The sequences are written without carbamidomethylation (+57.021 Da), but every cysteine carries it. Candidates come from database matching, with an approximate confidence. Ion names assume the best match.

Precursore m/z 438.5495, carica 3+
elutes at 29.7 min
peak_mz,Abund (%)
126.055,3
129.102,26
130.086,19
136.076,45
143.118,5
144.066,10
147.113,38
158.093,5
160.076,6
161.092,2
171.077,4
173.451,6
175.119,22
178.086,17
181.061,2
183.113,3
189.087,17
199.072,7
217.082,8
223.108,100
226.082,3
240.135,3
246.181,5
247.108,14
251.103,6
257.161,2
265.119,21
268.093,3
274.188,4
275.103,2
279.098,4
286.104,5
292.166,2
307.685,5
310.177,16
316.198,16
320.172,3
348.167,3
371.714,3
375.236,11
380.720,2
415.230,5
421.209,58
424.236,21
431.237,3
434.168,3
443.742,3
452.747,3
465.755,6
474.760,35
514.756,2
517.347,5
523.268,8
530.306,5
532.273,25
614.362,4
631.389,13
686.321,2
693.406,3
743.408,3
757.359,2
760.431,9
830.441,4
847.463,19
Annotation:
y1 +R: 175.119
y6: 760.431
y6++: 380.720
y7 +S: 847.463
y7++: 424.236
y8++ +T: 474.760
y9++ +D: 532.273
b2 +YS: 251.103
y1-NH3: 158.093
y6-NH3: 743.408
y6-H2O++: 371.714
y7-NH3: 830.441
y7-H2O++: 415.230
y8-H2O++: 465.755
y9-H2O++: 523.268
a2: 223.108
immonium Y: 136.076
Proposed peptides:
1) YSDTSTIEELR, probability 0.70
2) anything else, probability 0.30
Measured neutral mass: 1312.627 Da

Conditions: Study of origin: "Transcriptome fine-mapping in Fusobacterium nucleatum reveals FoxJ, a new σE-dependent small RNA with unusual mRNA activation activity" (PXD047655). Organism: Fusobacterium nucleatum subsp. nucleatum ATCC 23726. Sample details: strain: ATCC 23726; material: cells; genome: NZ_CP028109.1. Digested with trypsin. Data were collected with HCD fragmentation on Orbitrap Fusion.